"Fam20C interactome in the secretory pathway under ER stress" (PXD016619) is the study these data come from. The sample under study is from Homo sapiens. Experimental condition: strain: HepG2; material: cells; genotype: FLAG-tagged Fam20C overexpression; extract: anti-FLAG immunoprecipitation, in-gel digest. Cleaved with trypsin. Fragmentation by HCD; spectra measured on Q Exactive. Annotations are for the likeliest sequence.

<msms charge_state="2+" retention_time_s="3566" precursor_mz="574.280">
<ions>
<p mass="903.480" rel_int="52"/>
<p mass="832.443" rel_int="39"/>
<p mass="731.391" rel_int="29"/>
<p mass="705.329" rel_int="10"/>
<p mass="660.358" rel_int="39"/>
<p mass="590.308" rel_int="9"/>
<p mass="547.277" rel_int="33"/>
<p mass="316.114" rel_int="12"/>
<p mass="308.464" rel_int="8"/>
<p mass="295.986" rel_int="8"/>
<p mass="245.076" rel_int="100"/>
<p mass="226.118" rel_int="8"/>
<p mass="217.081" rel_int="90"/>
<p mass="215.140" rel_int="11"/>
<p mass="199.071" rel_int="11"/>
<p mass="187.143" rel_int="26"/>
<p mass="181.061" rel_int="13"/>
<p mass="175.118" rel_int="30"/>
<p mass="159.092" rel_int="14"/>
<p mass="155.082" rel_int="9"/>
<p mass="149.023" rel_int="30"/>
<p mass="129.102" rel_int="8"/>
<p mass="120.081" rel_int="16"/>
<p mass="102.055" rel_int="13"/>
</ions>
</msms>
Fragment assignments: y1 = 175.118, y3 = 547.277, y4 = 660.358, y5 = 731.391, y6 = 832.443, y7 = 903.480, b2 = 245.076, b3 = 316.114, a2 = 217.081, immonium E = 102.055, immonium W = 159.092
Matches: {"DEATALWWR": "99%"}
Mods: none
Calculated monoisotopic mass: 1146.5458 Da
Bond coverage: 6 of 8
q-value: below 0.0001
Protein: Fanconi anemia group G protein (FANCG, O15287)
Organism: Homo sapiens
Precursor neutral mass: 1146.545 Da
Order taken from the database: D1-E2